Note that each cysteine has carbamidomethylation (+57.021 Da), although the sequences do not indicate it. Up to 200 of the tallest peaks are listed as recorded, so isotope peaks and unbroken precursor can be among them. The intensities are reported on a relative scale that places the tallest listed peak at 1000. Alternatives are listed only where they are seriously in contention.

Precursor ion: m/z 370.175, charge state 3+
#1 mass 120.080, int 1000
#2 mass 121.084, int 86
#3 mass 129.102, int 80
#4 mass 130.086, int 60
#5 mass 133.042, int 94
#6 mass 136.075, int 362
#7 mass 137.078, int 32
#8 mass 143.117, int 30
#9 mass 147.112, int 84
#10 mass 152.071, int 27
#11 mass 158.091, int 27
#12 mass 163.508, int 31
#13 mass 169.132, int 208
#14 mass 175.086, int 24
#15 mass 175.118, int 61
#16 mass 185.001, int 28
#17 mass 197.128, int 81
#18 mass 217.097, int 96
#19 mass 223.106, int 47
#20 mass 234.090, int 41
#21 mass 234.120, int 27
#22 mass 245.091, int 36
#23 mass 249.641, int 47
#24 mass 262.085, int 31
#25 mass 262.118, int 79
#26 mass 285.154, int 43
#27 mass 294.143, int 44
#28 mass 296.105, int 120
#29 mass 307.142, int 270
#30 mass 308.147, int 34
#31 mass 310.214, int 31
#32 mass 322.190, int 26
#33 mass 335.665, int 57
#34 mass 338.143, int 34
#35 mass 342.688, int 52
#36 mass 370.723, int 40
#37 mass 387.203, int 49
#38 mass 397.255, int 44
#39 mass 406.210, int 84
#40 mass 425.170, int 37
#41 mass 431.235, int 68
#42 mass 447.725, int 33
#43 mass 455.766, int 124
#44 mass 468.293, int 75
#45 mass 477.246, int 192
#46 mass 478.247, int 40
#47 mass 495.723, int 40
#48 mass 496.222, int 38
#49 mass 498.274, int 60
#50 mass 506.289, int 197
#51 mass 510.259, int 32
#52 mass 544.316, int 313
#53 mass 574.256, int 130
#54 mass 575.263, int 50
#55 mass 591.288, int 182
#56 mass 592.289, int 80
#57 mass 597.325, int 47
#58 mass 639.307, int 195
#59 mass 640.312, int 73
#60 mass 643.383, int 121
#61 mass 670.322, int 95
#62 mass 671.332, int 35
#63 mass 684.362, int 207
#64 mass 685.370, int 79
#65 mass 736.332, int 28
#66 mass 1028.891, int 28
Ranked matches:
- TCYSEAHLK: 99%
Mods: only the fixed ones
Elemental formula: C47H73N13O16S
Bond coverage: 7 of 8
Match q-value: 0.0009
Species: Caenorhabditis elegans
Measured neutral mass: 1107.503 Da
Peaks accounted for: 147.112 (y1 +K), 397.255 (y3 +HL), 468.293 (y4 +A), 597.325 (y5 +E), 684.362 (y6 +S), 342.688 (y6 2+), 262.085 (b2 +TC), 425.170 (b7 2+), 129.102 (y1-H2O), 130.086 (y1-NH3), 495.723 (y8-NH3 2+), 234.090 (a2), 133.042 (imm(C(cam))), 136.075 (imm(Y)), 137.078 (imm(Y) isotope), 496.222 (y8-NH3 2+ isotope), 685.370 (y6 isotope)

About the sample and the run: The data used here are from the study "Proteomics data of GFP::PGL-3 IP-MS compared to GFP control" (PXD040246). The sample under study is from Caenorhabditis elegans. Sample details: material: embryos; treatment: heat stress (26 °C); extract: GFP-Trap immunoprecipitation. Digestion was done with trypsin. Spectra were recorded on Orbitrap Exploris 480 using HCD fragmentation.